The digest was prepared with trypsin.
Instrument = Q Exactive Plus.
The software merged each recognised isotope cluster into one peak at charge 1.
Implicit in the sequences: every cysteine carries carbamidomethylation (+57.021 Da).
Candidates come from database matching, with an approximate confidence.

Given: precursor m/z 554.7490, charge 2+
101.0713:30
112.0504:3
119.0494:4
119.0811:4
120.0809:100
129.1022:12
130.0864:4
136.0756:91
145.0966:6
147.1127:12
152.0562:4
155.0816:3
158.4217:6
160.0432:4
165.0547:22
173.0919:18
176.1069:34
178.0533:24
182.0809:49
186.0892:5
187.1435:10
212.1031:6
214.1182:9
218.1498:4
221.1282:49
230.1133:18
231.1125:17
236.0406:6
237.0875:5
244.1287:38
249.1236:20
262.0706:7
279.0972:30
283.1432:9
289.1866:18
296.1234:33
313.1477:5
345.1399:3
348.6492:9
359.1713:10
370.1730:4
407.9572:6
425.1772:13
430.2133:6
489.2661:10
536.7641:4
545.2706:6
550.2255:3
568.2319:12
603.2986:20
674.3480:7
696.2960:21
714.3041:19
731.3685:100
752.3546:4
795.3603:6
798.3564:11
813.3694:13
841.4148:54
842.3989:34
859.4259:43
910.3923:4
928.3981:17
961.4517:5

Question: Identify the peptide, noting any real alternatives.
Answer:
#1 ATGDGPSQVNY (confident)

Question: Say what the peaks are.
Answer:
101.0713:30 immonium Q
112.0504:3 unknown
119.0494:4 unknown
119.0811:4 unknown
120.0809:100 unknown
129.1022:12 unknown
130.0864:4 unknown
136.0756:91 immonium Y
145.0966:6 a2
147.1127:12 unknown
152.0562:4 unknown
155.0816:3 b2-H2O
158.4217:6 unknown
160.0432:4 unknown
165.0547:22 unknown
173.0919:18 b2
176.1069:34 unknown
178.0533:24 unknown
182.0809:49 y1
186.0892:5 unknown
187.1435:10 unknown
212.1031:6 b3-H2O
214.1182:9 unknown
218.1498:4 unknown
221.1282:49 unknown
230.1133:18 b3
231.1125:17 unknown
236.0406:6 unknown
237.0875:5 unknown
244.1287:38 unknown
249.1236:20 unknown
262.0706:7 unknown
279.0972:30 y2-NH3
283.1432:9 unknown
289.1866:18 unknown
296.1234:33 y2
313.1477:5 internal PSQ
345.1399:3 b4
348.6492:9 unknown
359.1713:10 unknown
370.1730:4 internal GPSQ
407.9572:6 unknown
425.1772:13 unknown
430.2133:6 unknown
489.2661:10 unknown
536.7641:4 unknown
545.2706:6 unknown
550.2255:3 unknown
568.2319:12 b7-H2O
603.2986:20 unknown
674.3480:7 unknown
696.2960:21 b8-H2O
714.3041:19 b8
731.3685:100 unknown
752.3546:4 unknown
795.3603:6 b9-H2O
798.3564:11 unknown
813.3694:13 b9
841.4148:54 unknown
842.3989:34 unknown
859.4259:43 unknown
910.3923:4 b10-NH3
928.3981:17 unknown
961.4517:5 unknown

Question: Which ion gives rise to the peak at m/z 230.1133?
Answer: Ion: b3. m/z: 230.1133. Corresponds to the first 3 residues (ATG), charge 1+.

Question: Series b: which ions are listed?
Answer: b2, b3, b4, b8 and b9.